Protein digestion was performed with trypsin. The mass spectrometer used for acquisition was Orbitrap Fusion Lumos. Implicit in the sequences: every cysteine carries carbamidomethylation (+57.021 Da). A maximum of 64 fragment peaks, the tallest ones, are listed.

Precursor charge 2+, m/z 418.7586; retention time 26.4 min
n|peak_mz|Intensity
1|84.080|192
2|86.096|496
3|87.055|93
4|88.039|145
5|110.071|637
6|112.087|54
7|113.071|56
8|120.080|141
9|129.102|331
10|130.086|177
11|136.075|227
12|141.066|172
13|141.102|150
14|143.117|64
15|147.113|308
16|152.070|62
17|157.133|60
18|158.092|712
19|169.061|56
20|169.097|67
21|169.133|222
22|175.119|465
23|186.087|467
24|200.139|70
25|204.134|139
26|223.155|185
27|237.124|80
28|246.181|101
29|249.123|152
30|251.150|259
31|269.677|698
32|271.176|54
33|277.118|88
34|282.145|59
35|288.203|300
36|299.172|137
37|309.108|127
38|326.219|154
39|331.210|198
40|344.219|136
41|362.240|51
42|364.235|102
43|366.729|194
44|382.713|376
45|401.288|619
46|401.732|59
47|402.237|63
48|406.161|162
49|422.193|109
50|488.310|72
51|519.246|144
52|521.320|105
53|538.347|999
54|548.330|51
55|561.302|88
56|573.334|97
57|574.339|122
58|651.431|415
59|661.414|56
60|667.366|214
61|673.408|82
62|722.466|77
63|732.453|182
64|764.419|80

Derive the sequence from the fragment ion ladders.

Precursor record: m/z 418.7586 | charge 2+ | neutral mass 835.503 Da.

y ions: C-terminus first, starting mass water plus a proton (19.018):
y1 175.119: +156.101 = R
y2 288.203: +113.084 = L/I
y3 401.288: +113.085 = L/I
y4 538.347: +137.059 = H
y5 651.431: +113.084 = L/I
y6 722.466: +71.035 = A
Final y -> MH+: 114.04 = N

The b series goes from the N-terminus, and its starting value is a proton (1.007):
b2 186.087: +185.080 = possibly A + N, or G + Q (order not shown)
b3 299.172: +113.085 = L/I

The assignment is NALHILR, and calculation gives its mass as 835.503 Da. Note that the steps do not separate L from I.

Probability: 0.99
Annotated peaks: Imm-L/I 86.096 | a1 87.055 | Imm-H 110.071 | Imm-R-NH3 112.087 | a2 158.092 | b2-NH3 169.061 | y1 175.119 | b2 186.087 | int(LH-CO) 223.155 | int(LH) 251.150 | y4++ 269.677 | a3 271.176 | b3-NH3 282.145 | y2 288.203 | b3 299.172 | y5++ 326.219 | int(LHI) 364.235 | y3 401.288 | y4-NH3 521.320 | y4 538.347 | y5 651.431 | y6 722.466